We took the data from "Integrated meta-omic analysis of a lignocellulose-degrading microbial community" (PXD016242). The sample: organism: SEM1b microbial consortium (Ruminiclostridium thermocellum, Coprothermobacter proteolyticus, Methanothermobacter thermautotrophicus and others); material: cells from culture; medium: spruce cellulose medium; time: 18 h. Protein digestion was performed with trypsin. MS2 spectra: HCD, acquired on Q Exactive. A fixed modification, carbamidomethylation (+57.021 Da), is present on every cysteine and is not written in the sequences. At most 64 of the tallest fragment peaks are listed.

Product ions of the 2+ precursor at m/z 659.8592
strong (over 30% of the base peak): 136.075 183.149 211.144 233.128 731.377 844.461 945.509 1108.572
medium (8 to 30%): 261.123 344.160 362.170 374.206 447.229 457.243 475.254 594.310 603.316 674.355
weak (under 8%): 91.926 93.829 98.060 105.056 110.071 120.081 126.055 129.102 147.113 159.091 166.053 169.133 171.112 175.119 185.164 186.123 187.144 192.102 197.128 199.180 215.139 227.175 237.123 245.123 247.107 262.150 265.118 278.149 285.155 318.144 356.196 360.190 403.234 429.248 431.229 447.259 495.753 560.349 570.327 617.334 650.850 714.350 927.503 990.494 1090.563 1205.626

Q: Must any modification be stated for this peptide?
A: No, there is none to report.

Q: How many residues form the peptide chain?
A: Peptide length = 13 residues.

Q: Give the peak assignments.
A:
  175.119 y1
  262.150 y2
  447.229 y4
  617.334 y6
  674.355 y7
  731.377 y8
  844.461 y9
  945.509 y10
  1108.572 y11
  1205.626 y12
  603.316 y12^2
  211.144 b2
  374.206 b3
  475.254 b4
  245.123 y2-NH3
  714.350 y8-NH3
  927.503 y10-H2O
  1090.563 y11-H2O
  594.310 y12-H2O^2
  356.196 b3-H2O
  457.243 b4-H2O
  570.327 b5-H2O
  183.149 a2
  447.259 a4
  650.850 parent-H2O^2
  171.112 internal-IG
  187.144 internal-TI-CO
  197.128 internal-TI-H2O
  215.139 internal-TI
  233.128 internal-PY-CO
  237.123 internal-YT-CO
  247.107 internal-YT-H2O
  261.123 internal-PY
  265.118 internal-YT
  285.155 internal-IGGG
  344.160 internal-PYT-H2O
  362.170 internal-PYT
  136.075 Y immonium

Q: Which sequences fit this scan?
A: {"LPYTIGGGIGQSR": "99%"}

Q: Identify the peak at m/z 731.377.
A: What appears at m/z 731.377 is y8, namely the last 8 residues (GGGIGQSR), charge 1+.